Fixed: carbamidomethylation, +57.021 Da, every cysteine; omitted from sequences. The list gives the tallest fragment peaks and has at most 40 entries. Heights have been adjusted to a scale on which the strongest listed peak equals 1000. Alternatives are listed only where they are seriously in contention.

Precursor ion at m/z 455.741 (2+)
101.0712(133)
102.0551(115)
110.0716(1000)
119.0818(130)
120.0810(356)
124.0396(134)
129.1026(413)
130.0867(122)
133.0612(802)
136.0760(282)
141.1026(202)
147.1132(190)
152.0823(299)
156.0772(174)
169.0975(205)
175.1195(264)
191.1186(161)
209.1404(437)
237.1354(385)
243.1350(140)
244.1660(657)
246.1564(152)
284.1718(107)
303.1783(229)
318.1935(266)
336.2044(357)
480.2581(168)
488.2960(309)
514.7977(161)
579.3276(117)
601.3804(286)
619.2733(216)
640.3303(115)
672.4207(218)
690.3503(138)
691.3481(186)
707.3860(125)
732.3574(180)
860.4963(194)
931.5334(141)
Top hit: TQLHVAGAN, very strong, 98%
Modified residues: none; Molecular formula: C38H63N13O13; Monoisotopic mass: 909.4668 Da; Matched intensity: 24%; Protein match: Venom dipeptidyl peptidase 4 (100270778, A0A8R2R648); Species: Bombyx mori; Termini: one end was not made by the enzyme; Order taken from the database: T1-H4, A6-G7
Fragment assignments: 101.0712 (imm Q), 110.0716 (imm H), 133.0612 (y1), 480.2581 (b4), 579.3276 (b5), 690.3503 (b7-NH3), 707.3860 (b7)

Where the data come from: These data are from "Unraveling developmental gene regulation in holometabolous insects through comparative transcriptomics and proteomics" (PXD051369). Organism: Bombyx mori. Experimental condition: material: whole animal; time: pupa, day 3 post-pupation; stage: pupa. The proteins had been digested by trypsin. Note that the data were acquired on Orbitrap Exploris 480 with HCD fragmentation.